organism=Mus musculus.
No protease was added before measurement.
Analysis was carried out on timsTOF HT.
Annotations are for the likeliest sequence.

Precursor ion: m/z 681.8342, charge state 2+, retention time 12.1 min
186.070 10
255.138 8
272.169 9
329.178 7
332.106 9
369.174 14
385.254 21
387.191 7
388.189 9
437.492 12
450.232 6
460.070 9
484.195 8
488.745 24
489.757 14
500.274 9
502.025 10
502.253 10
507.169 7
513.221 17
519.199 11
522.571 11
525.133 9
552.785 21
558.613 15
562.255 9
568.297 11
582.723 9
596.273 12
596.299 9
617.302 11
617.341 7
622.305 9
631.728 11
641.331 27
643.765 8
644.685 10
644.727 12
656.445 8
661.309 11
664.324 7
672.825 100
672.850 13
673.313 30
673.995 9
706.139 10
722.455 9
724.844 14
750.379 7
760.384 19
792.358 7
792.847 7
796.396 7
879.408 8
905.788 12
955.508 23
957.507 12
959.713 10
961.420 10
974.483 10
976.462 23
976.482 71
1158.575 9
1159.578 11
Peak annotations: y2 272.169; y3 385.254; y4 500.274; y6 750.379; y7 879.408; y8 976.482; y8++ 488.745; y9++ 552.785; y10++ 617.302; b3 387.191; b3-H2O 369.174; parent-H2O++ 672.825; parent-NH3++ 673.313
Best hit: EEKPESYDIPR (confident, 99%)
Calculated monoisotopic mass: 1361.6463 Da
Explained intensity: 37%
Bond coverage: 8 of 10
Protein match: Heme A synthase COX15 (Cox15, Q8BJ03)
Observed mass: 1361.654 Da
Order not shown by the fragments: S6-Y7, P10-R11